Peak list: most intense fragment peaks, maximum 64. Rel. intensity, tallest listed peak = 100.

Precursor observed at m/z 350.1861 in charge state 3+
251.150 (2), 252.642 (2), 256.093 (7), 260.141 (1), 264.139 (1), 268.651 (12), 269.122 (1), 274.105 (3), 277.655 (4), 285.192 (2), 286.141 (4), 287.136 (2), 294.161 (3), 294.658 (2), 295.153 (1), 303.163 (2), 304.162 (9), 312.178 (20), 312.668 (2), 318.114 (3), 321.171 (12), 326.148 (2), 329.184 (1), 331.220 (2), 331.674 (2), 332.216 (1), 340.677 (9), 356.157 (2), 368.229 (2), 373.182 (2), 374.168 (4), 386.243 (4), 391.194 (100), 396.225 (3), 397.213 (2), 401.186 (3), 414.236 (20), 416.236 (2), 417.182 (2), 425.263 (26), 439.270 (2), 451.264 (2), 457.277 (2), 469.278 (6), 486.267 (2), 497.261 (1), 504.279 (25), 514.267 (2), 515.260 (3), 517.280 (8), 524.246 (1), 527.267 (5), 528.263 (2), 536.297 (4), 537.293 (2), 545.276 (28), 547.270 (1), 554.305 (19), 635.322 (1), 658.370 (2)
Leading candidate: KVGEMISER
P(correct): 0.99
Other contenders: none close
Mods: none; Formula: C43H77N13O15S; Calculated monoisotopic mass: 1047.5383 Da; Protein: Elongation factor Ts (tsf, Q1D1I0); Measured neutral mass: 1047.536 Da
Assignments: 391.19 (y3), 545.28 (b5), 504.28 (y4), 414.24 (b4), 321.17 (b6-NH3++), 304.16 (y2), 517.28 (a5), 527.27 (b5-H2O), 374.17 (y3-NH3), 286.14 (int VGE), 386.24 (a4), 396.23 (b4-H2O), 318.11 (int GEM), 373.18 (y3-H2O), 417.18 (int VGEM), 397.21 (b4-NH3), 287.14 (y2-NH3), 486.27 (y4-H2O), 285.19 (b3), 252.64 (y4++), 635.32 (y5), 264.14 (b5-H2O++)

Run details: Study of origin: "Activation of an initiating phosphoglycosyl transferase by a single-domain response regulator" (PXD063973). The specimen is from Myxococcus xanthus DK 1622. Sample conditions: strain: DK1622 background; material: cells. The peptides come from proteins digested with trypsin. MS instrument: Orbitrap Exploris 480 | fragmentation: HCD.